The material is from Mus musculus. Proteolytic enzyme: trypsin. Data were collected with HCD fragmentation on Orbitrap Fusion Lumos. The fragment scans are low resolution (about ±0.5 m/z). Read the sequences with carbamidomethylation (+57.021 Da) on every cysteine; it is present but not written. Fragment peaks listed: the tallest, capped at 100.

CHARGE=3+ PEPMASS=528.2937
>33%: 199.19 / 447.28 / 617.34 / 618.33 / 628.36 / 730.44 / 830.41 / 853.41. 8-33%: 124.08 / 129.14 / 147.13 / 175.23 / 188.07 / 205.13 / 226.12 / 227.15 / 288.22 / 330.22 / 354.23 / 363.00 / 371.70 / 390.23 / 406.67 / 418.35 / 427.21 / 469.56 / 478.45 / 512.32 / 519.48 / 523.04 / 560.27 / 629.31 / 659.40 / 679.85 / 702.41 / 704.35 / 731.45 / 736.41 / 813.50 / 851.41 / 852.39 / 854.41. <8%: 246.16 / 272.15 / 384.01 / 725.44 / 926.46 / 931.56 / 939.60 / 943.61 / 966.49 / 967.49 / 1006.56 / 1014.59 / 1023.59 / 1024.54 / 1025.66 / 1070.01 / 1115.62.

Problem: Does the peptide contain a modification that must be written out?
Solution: No.

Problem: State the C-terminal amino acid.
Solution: It is arginine (R).

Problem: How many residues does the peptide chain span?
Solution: The peptide is 14 residues long.

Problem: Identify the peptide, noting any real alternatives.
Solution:
#1 QRLTEPQLGLGSQR: high

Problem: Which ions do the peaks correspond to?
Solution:
175.23  y1
390.23  y3
418.35  b7-H2O^2+
427.21  b7^2+
447.28  y4
478.45  y9^2+
512.32  b9^2+
560.27  y5
617.34  y6
618.33  y6 iso1
628.36  b5
629.31  b5 iso1
725.44  b6
730.44  y7
731.45  y7 iso1
853.41  b7
854.41  b7 iso1
966.49  b8
1006.56  b9-NH3
1023.59  b9
1024.54  b9 iso1

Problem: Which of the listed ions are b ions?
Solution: b5, b6, b7, b8 and b9.

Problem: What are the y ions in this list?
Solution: y1, y3, y4, y5, y6, y7 and y9.

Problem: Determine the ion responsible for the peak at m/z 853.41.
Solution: The peak at m/z 853.41 belongs to b7, i.e. the first 7 residues (QRLTEPQ), charge 1+.